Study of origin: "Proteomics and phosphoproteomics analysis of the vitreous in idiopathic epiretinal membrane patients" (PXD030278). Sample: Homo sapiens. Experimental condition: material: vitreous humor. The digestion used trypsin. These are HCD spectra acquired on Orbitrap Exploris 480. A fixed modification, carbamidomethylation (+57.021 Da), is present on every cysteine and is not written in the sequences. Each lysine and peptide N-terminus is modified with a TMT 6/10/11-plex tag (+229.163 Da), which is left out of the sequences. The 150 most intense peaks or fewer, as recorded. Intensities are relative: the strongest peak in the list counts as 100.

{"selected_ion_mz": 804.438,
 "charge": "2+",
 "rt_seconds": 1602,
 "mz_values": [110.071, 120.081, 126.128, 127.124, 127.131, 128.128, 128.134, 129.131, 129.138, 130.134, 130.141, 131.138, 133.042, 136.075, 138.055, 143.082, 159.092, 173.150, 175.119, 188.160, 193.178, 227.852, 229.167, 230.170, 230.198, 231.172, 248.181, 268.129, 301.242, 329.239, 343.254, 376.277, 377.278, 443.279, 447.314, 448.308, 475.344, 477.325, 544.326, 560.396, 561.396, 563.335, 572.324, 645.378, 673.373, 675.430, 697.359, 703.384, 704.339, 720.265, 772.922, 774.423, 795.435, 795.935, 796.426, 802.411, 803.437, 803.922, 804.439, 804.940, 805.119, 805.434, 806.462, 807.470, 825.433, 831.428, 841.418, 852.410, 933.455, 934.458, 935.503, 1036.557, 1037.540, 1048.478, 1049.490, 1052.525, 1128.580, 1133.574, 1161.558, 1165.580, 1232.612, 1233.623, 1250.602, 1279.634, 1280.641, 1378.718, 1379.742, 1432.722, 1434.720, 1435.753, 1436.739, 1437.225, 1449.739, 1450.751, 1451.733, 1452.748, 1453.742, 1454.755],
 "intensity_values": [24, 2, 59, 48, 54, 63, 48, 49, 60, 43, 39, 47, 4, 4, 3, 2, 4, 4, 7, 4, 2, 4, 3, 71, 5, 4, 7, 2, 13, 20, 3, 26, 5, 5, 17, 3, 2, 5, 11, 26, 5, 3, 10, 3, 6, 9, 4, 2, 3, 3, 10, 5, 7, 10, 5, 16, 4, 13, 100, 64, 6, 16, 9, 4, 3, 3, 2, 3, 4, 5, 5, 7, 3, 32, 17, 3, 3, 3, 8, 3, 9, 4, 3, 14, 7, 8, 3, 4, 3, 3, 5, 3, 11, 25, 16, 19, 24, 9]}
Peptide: VNETEMDIAK - confident
Molecular formula: C63[13C]8H120N14[15N]2O23S; Bond coverage: 9 of 9; Neutral mass: 1606.861 Da; Stretches of unproven order: none
Labelled peaks: 376.277 y1, 447.314 y2, 560.396 y3, 675.430 y4, 806.462 y5, 935.503 y6, 1036.557 y7, 1165.580 y8, 1279.634 y9, 329.239 b1, 443.279 b2, 572.324 b3, 673.373 b4, 802.411 b5, 933.455 b6, 1048.478 b7, 1161.558 b8, 1232.612 b9, 301.242 a1, 544.326 a3, 645.378 a4, 774.423 a5, 1133.574 a8, 795.435 prec-H2O²⁺, 795.935 prec-NH3²⁺, 804.439 prec²⁺, 230.170 whole tag, 126.128 reporter, 127.124 reporter, 127.131 reporter, 128.128 reporter, 128.134 reporter, 129.131 reporter, 129.138 reporter, 130.134 reporter, 130.141 reporter, 131.138 reporter, 231.172 whole tag M+1, 377.278 y1 M+1, 561.396 y3 M+1, 804.940 prec²⁺ M+1, 805.434 prec²⁺ M+2, 807.470 y5 M+1, 1233.623 b9 M+1, 1280.641 y9 M+1